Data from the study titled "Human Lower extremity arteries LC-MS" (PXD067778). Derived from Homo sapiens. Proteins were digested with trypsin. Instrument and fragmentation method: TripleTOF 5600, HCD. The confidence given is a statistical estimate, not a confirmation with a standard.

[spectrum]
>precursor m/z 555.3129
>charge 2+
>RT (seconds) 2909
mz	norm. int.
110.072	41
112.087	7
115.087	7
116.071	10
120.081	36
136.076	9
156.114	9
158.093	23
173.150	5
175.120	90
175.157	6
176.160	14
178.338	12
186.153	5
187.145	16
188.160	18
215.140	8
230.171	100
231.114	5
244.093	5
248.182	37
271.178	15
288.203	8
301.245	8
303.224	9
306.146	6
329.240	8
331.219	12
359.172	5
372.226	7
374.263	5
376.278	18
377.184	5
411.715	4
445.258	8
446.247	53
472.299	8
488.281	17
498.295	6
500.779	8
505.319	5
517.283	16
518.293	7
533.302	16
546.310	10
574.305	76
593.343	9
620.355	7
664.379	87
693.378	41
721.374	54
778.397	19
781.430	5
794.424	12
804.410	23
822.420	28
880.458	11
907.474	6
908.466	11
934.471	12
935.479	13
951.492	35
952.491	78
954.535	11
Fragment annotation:
y1 175.120
y2 288.203
y5 593.343
y6 664.379
b1 331.219
b2 446.247
b3 517.283
b4 574.305
b5 721.374
b6 822.420
y1-NH3 158.093
y2-NH3 271.178
y3-NH3 372.226
b6-H2O 804.410
a1 303.224
a5 693.378
a6 794.424
parent-H2O²⁺ 546.310
internal TL-CO 187.145
internal TL 215.140
internal DAG 244.093
internal GFT 306.146
internal AGFT 377.184
immonium R-NH3 112.087
immonium F 120.081
whole tag 230.171
Best match: (+229.16)-TDAGFTLR
Est. probability: 99%
Mass error: +3.0 ppm | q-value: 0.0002 | Protein match: Vinculin (VCL, P18206) | Position in protein: 1118-1125